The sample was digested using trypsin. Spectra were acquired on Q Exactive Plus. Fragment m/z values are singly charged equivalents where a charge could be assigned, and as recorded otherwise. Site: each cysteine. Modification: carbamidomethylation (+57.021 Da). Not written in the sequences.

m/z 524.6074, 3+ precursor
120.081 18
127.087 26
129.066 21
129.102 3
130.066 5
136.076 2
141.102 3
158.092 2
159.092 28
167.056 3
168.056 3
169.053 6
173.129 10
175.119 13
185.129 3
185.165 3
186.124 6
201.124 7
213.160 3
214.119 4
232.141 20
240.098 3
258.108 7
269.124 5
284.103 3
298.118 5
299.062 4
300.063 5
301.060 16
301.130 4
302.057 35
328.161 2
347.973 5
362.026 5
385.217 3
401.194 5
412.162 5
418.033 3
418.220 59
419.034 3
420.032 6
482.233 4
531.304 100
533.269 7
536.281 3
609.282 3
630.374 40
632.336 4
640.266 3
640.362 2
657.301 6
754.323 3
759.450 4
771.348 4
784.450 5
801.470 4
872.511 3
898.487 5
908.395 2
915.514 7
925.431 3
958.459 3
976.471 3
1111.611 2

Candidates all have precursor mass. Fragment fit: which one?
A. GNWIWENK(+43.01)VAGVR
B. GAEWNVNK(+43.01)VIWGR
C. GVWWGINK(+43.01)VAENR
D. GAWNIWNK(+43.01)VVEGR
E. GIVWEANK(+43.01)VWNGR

B fits best. The number of matched b and y ions is 2 for A, 11 for B, 1 for C, 3 for D and 2 for E.

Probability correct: 0.90
Identified fragments:
531.304 → y4
418.220 → y3
630.374 → y5
159.092 → immonium W
129.066 → b2
232.141 → y2
175.119 → y1
258.108 → b3
915.514 → y7
186.124 → internal NV-CO
657.301 → b6
784.450 → y6-NH3
401.194 → y3-NH3
898.487 → y7-NH3
301.130 → internal WN
214.119 → internal NV
801.470 → y6
771.348 → b7
185.165 → internal VI-CO
754.323 → b7-NH3
385.217 → internal VNK(+43.01)
240.098 → b3-H2O
213.160 → internal VI
158.092 → y1-NH3
1111.611 → y9-NH3
328.161 → internal NVN